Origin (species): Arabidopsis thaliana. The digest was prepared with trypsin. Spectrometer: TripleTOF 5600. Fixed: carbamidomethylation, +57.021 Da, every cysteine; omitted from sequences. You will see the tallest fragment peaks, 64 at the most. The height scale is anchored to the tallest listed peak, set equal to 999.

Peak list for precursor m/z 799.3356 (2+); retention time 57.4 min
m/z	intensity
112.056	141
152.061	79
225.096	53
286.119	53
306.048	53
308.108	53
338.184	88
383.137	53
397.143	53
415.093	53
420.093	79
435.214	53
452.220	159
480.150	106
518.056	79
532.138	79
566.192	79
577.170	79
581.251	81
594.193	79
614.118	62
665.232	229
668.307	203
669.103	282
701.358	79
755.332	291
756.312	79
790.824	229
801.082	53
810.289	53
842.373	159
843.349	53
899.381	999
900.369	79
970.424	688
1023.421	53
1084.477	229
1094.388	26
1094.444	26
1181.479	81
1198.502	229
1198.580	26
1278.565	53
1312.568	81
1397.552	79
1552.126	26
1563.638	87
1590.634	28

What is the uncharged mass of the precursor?
1596.657 Da. Working: subtract the proton mass 1.00728 from the m/z, then multiply by 2.

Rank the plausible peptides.
1) GNNNNNAGSSSENYR	99%

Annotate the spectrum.
y8 (899.38); y9 (970.42); y6 (755.33); prec-NH3²⁺ (790.82); y10 (1084.48); y11 (1198.50); y5 (668.31); y3 (452.22); y7 (842.37); y2 (338.18); y11-NH3 (1181.48); y12 (1312.57); b8 (756.31); b3 (286.12); b4-NH3 (383.14); b9 (843.35)

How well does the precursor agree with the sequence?
With a calculated m/z of 799.3329, the error comes to +3.4 ppm.

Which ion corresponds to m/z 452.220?
The ion y3 gives the peak at m/z 452.220; it corresponds to the last 3 residues (NYR), charge 1+.

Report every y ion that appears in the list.
y2, y3, y5, y6, y7, y8, y9, y10, y11 and y12.

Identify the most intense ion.
Assignment for m/z 899.381: y8, i.e. the last 8 residues (GSSSENYR), charge 1+.